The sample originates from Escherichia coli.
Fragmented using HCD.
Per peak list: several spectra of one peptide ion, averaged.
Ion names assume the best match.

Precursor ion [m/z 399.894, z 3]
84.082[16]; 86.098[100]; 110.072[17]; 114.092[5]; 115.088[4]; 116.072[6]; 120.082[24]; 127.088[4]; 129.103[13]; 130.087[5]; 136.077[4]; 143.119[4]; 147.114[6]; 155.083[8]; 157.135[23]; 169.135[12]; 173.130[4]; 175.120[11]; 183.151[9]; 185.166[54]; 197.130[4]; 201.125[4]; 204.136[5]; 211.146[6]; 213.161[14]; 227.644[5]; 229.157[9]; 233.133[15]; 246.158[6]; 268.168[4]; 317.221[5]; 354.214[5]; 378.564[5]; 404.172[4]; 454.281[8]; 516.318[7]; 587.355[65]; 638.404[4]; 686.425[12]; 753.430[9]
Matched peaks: 147.11 -> y1, 204.14 -> y2, 317.22 -> y3, 454.28 -> y4, 227.64 -> y4^2, 638.40 -> y6, 753.43 -> y7, 129.10 -> y1-H2O, 130.09 -> y1-NH3, 197.13 -> b2-CH4SO, 268.17 -> b3-CH4SO, 233.13 -> a2, 378.56 -> precursor-CH4SO^3, 84.08 -> imm(K-NH3), 86.10 -> imm(L/I), 110.07 -> imm(H)
Interpretation: M[+15.9949]IALDAIHLGK 99%
Elemental formula: C53H92N14O15S
Calculated monoisotopic mass: 1196.6587 Da
Explained intensity: 42%
Backbone bonds with an ion: 6 of 10
Protein match: Propionate kinase (tdcD, P11868)
Location: 384-394
Protein's organism: Escherichia coli
Stretches of unproven order: M1-L4, A6-I7